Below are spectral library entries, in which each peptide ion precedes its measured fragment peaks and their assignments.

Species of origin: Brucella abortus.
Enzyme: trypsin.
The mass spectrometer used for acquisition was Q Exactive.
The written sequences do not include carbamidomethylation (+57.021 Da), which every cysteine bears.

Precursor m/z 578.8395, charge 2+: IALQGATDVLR
mz[120.0816]=19
mz[129.1029]=2
mz[130.0866]=3
mz[131.1185]=9
mz[136.0760]=12
mz[145.0975]=23 <AT-CO internal>
mz[147.1134]=8
mz[155.0822]=2 <AT-H2O internal>
mz[157.1339]=27 <a2>
mz[158.0936]=2 <y1-NH3>
mz[171.1133]=2
mz[173.0923]=16 <AT internal>
mz[175.1194]=17 <y1>
mz[183.1505]=2
mz[185.1290]=46 <b2>
mz[186.1106]=3
mz[187.0724]=2
mz[210.9806]=11
mz[225.1243]=3
mz[242.1508]=15 <LQ internal>
mz[253.1916]=2
mz[260.1973]=2
mz[271.1771]=2 <y2-NH3>
mz[286.0096]=2
mz[288.2055]=2 <y2>
mz[298.2138]=5 <b3>
mz[299.0633]=2
mz[301.1418]=30
mz[313.1884]=3 <ALQ internal>
mz[315.2416]=2
mz[355.0694]=5
mz[356.0719]=6
mz[357.2342]=33
mz[358.2523]=5
mz[387.2715]=20 <y3>
mz[411.1939]=2
mz[421.2287]=9 <y8-H2O++>
mz[455.1908]=2
mz[456.3188]=6
mz[468.2166]=3
mz[475.0044]=2
mz[502.3002]=9 <y4>
mz[548.7739]=2
mz[554.2571]=2
mz[603.3459]=14 <y5>
mz[674.3815]=13 <y6>
mz[684.4344]=3
mz[713.4011]=2 <y7-H2O>
mz[731.4067]=100 <y7>
mz[841.4519]=7 <y8-H2O>
mz[842.4398]=28 <y8-NH3>
mz[854.5300]=6
mz[859.4647]=41 <y8>
mz[894.4318]=5
mz[937.4952]=2
mz[938.5191]=2
mz[953.4316]=2
mz[972.5470]=24 <y9>
mz[983.5711]=7
mz[1025.5054]=2
mz[1043.5936]=13 <y10>
mz[1044.5790]=6
mz[1133.5525]=6
Confidence: high

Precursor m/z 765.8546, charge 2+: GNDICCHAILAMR
mz[175.1181]=15 <y1>
mz[199.1805]=15 <IL-CO internal>
mz[227.1760]=17 <IL internal>
mz[253.1276]=15
mz[287.0988]=56 <b3>
mz[490.2843]=23 <y4>
mz[566.2690]=16 <y9++>
mz[674.4017]=28 <y6>
mz[757.3422]=21 <precursor-NH3++>
mz[811.4599]=62 <y7>
mz[971.4916]=52 <y8>
mz[1131.5276]=100 <y9>
Confidence: high